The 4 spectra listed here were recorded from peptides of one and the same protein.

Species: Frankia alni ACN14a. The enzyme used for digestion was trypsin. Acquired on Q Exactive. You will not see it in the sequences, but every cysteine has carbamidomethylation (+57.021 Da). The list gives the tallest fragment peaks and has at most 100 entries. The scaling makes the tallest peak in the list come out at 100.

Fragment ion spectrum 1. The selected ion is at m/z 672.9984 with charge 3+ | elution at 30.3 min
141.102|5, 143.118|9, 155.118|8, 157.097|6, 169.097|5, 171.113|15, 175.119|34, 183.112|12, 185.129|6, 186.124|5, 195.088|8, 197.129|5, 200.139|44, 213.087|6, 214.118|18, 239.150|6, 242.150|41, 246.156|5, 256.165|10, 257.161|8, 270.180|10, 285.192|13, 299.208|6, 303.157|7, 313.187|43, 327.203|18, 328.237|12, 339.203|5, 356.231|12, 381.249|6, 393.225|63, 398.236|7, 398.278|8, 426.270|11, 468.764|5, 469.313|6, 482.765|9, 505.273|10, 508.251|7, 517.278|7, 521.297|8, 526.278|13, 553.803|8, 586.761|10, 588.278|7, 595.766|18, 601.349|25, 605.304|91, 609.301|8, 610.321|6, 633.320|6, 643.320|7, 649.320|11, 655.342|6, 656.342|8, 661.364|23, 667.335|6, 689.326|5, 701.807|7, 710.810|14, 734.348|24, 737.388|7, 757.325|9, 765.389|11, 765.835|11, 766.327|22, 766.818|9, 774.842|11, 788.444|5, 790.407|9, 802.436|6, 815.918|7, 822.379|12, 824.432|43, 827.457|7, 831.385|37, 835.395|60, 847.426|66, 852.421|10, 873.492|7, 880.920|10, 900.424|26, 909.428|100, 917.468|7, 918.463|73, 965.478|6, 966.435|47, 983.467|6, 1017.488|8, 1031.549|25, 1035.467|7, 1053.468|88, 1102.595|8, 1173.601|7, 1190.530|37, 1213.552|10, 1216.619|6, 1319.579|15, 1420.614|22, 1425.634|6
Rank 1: AKGVLQTEHSMTEPDAFR, firm
Fragment matches: {"y1+": 175.119, "y3+": 393.225, "y4+": 508.251, "y5+": 605.304, "y5++": 303.157, "y6+": 734.348, "y7+": 835.395, "y8+": 966.435, "y9+": 1053.468, "y10+": 1190.530, "y10++": 595.766, "y11+": 1319.579, "y12+": 1420.614, "y12++": 710.810, "y13++": 774.842, "y14++": 831.385, "y15++": 880.920, "y16++": 909.428, "y17+++": 649.320, "b2+": 200.139, "b3+": 257.161, "b4+": 356.231, "b5+": 469.313, "b8+": 827.457, "b9++": 482.765, "b10++": 526.278, "y5-NH3+": 588.278, "y10-H2O++": 586.761, "y12-H2O++": 701.807, "y13-H2O++": 765.835, "y13-NH3++": 766.327, "y14-H2O++": 822.379, "y16-H2O++": 900.424, "b2-NH3+": 183.112, "b3-H2O+": 239.150, "b4-NH3+": 339.203, "b10-H2O++": 517.278, "b12-H2O++": 633.320, "a4+": 328.237, "internal GV": 157.097, "internal KG": 186.124, "internal PD": 213.087, "internal GVL": 270.180, "internal KGV": 285.192, "internal KGVL": 398.278}
Probably co-isolated: VAAALAGEGVTAGTR, 2+, precursor 672.37. Ions: b2+ 171.113, b3+ 242.150, b4+ 313.187, b5+ 426.270, y5+ 505.273, y7+ 661.364, y8+ 790.407, y9+ 847.426, y10+ 918.463, y11+ 1031.549

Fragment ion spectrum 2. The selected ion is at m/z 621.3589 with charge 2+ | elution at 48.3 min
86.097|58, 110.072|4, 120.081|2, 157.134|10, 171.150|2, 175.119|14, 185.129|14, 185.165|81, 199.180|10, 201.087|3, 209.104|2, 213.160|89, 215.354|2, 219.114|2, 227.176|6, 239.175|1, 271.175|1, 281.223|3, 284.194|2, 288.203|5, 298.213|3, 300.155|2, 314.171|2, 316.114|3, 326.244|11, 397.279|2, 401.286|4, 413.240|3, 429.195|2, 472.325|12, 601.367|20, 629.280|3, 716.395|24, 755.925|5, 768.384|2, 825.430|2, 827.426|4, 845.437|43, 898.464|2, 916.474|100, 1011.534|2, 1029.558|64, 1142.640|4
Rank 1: VLIAEDEALIR, firm
Fragment matches: {"y1+": 175.119, "y2+": 288.203, "y3+": 401.286, "y4+": 472.325, "y5+": 601.367, "y6+": 716.395, "y7+": 845.437, "y8+": 916.474, "y9+": 1029.558, "y10+": 1142.640, "b2+": 213.160, "b3+": 326.244, "b4+": 397.279, "y2-NH3+": 271.175, "y7-H2O+": 827.426, "y8-H2O+": 898.464, "a2+": 185.165, "internal IA-CO": 157.134, "internal IA": 185.129, "internal LI-CO": 199.180, "internal AE": 201.087, "internal LI": 227.176, "internal LIA": 298.213, "internal IAE": 314.171, "internal AED": 316.114, "internal IAED": 429.195, "imm(L/I)": 86.097}

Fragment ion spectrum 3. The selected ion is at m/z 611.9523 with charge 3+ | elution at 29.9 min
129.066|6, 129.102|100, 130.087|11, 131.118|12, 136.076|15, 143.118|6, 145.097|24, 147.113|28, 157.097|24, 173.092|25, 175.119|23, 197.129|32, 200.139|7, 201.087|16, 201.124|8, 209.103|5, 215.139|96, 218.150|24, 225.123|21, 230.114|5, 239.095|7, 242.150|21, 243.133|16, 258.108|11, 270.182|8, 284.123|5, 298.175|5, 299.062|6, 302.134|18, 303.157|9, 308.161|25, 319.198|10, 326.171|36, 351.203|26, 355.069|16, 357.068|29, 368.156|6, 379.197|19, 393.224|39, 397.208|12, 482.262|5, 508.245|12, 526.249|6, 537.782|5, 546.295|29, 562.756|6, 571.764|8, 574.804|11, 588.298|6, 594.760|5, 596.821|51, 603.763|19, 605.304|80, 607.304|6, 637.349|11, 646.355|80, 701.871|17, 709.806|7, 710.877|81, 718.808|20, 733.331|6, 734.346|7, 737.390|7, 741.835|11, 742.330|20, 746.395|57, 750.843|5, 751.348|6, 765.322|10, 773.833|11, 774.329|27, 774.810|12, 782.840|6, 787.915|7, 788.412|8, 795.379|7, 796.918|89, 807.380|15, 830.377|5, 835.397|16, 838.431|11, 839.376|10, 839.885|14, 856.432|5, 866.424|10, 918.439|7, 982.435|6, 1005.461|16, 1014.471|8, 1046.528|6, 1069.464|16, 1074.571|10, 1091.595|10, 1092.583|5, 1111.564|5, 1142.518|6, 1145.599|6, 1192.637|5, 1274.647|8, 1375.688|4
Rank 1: GVLQTEHSM(+15.99)TEPDAFR, firm
Fragment matches: {"y1+": 175.119, "y3+": 393.224, "y4+": 508.245, "y5+": 605.304, "y5++": 303.157, "y6+": 734.346, "y7+": 835.397, "y8+": 982.435, "y9+": 1069.464, "y10++": 603.763, "y12++": 718.808, "y13++": 782.840, "y14++": 839.376, "b2+": 157.097, "b3+": 270.182, "b15++": 830.377, "y9-CH4SO+": 1005.461, "y10-CH4SO+": 1142.518, "y10-CH4SO++": 571.764, "y10-H2O++": 594.760, "y12-H2O++": 709.806, "y13-CH4SO++": 750.843, "y13-H2O++": 773.833, "y13-NH3++": 774.329, "y14-CH4SO++": 807.380, "b5-NH3+": 482.262, "a2+": 129.102, "internal PDA": 284.123, "internal TEH": 368.156, "y13-CH4SO++ isotope": 751.348, "y14++ isotope": 839.885}

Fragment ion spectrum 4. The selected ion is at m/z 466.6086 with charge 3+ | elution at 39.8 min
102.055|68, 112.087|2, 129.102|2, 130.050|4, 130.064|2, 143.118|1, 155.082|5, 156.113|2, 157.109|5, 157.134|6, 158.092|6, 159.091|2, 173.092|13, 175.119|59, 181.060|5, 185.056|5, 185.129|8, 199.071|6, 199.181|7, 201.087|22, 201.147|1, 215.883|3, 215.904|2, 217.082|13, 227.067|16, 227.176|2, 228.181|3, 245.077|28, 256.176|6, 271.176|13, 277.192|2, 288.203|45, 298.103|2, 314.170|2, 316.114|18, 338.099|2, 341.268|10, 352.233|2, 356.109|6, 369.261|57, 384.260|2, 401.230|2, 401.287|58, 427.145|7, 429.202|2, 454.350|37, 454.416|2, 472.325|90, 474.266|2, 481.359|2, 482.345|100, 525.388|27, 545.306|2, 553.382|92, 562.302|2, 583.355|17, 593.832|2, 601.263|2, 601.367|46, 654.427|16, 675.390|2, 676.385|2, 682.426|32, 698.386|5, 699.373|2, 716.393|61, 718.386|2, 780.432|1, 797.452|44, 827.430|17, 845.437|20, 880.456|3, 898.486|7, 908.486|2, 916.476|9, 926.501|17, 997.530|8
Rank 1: RVLIAEDEALIR, firm
Fragment matches: {"y1+": 175.119, "y2+": 288.203, "y3+": 401.287, "y3++": 201.147, "y4+": 472.325, "y5+": 601.367, "y6+": 716.393, "y7+": 845.437, "y8+": 916.476, "b2+": 256.176, "b3+": 369.261, "b4+": 482.345, "b5+": 553.382, "b5++": 277.192, "b6+": 682.426, "b7+": 797.452, "b8+": 926.501, "b9+": 997.530, "y1-H2O+": 157.109, "y1-NH3+": 158.092, "y2-NH3+": 271.176, "y3-NH3+": 384.260, "y5-H2O+": 583.355, "y6-H2O+": 698.386, "y6-NH3+": 699.373, "y7-H2O+": 827.430, "b3-NH3+": 352.233, "b7-NH3+": 780.432, "b8-H2O+": 908.486, "a2+": 228.181, "a3+": 341.268, "a4+": 454.350, "a5+": 525.388, "a6+": 654.427, "internal IA-CO": 157.134, "internal AE-CO": 173.092, "internal IA": 185.129, "internal LI-CO": 199.181, "internal AE": 201.087, "internal ED-CO": 217.082, "internal ED-H2O": 227.067, "internal LI": 227.176, "internal ED": 245.077, "internal AED-H2O": 298.103, "internal IAE": 314.170, "internal AED": 316.114, "imm(E)": 102.055, "imm(R-NH3)": 112.087}

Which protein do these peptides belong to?
Transcriptional regulatory protein PdtaR (FRAAL4619, Q0RGX5).

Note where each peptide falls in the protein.
RVLIAEDEALIR (10-21), VLIAEDEALIR (11-21), AKGVLQTEHSMTEPDAFR (153-170), GVLQTEHSMTEPDAFR (155-170).

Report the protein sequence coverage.
The protein has 199 residues and they cover 30 of them (15%).